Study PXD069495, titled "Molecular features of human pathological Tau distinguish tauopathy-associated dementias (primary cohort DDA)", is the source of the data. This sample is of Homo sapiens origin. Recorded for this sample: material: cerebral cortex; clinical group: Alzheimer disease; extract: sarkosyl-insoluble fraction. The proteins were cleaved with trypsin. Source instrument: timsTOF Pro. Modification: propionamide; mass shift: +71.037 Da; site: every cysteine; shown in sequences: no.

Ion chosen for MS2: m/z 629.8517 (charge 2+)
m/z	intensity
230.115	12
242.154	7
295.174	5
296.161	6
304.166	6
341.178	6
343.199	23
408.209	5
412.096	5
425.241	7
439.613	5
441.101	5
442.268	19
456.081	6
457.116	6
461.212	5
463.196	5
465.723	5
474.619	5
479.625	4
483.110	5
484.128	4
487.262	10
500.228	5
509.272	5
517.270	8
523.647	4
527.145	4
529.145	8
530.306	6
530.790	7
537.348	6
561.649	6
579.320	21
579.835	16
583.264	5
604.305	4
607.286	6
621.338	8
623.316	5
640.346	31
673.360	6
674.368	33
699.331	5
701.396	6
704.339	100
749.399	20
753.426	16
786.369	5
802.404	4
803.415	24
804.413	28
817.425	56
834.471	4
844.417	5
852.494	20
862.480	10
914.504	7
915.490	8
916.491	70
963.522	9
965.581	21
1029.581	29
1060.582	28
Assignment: TQLVLPGM[Oxidation]VER, probability 70% or TQLVLP[Oxidation]GMVER, probability 25%
Localization is not certain.
Protein: Very-long-chain 3-oxoacyl-CoA reductase (HSD17B12, Q53GQ0); Location: 169-179; Organism: Homo sapiens; Neutral mass: 1257.689 Da
Identified fragments, assuming the first: 230.12 is b2; 304.17 is y2; 343.20 is b3; 425.24 is b4-NH3; 442.27 is b4; 537.35 is b5-H2O; 579.32 is y10²⁺; 607.29 is y5; 621.34 is precursor-NH3²⁺; 640.35 is y6-CH4SO; 704.34 is y6; 753.43 is y7-CH4SO; 817.43 is y7; 852.49 is y8-CH4SO; 916.49 is y8; 965.58 is y9-CH4SO; 1029.58 is y9